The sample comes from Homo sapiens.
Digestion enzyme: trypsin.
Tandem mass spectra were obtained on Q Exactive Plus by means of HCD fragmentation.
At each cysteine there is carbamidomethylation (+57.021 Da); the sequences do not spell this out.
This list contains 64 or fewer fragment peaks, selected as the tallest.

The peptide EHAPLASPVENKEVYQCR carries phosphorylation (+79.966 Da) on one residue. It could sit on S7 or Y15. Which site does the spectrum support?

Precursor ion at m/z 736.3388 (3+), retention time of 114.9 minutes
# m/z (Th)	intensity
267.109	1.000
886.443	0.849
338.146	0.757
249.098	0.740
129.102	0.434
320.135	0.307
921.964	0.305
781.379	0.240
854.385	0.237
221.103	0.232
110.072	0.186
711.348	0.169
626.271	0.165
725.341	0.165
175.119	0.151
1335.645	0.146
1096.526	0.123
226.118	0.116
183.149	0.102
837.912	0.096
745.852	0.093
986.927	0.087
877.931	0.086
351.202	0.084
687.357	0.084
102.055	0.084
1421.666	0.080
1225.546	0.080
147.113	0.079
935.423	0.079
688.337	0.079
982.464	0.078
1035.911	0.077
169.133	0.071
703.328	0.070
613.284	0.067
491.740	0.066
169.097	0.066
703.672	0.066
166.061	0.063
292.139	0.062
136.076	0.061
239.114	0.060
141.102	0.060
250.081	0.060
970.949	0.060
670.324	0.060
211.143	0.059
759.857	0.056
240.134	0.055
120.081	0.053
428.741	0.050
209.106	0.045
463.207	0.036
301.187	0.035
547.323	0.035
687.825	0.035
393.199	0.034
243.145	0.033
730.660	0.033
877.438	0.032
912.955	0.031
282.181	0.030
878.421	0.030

The assignment to S7 agrees with y4 at 626.271, y11^2 at 711.348 and y6 at 854.385, while the assignment to Y15 does not. The modification sits at S7, so the peptide is EHAPLAS[Phospho]PVENKEVYQCR.

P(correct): 0.99
Matched peaks: 175.119 is y1; 463.207 is y3; 626.271 is y4; 725.341 is y5; 854.385 is y6; 982.464 is y7; 491.740 is y7^2; 1096.526 is y8; 613.284 is y9^2; 1421.666 is y11; 711.348 is y11^2; 935.423 is y15^2; 970.949 is y16^2; 267.109 is b2; 338.146 is b3; 745.852 is y12-H3PO4^2; 781.379 is y13-H3PO4^2; 837.912 is y14-H3PO4^2; 886.443 is y15-H3PO4^2; 921.964 is y16-H3PO4^2; 249.098 is b2-H2O; 320.135 is b3-H2O; 688.337 is b7-H3PO4; 393.199 is b8-H3PO4^2; 102.055 is a1; 239.114 is a2; 703.672 is precursor-H3PO4^3; 730.660 is precursor-NH3^3; 141.102 is int(AP-CO); 169.097 is int(AP); 183.149 is int(PL-CO); 211.143 is int(PL); 243.145 is int(NK); 282.181 is int(APL); 110.072 is H immonium; 136.076 is Y immonium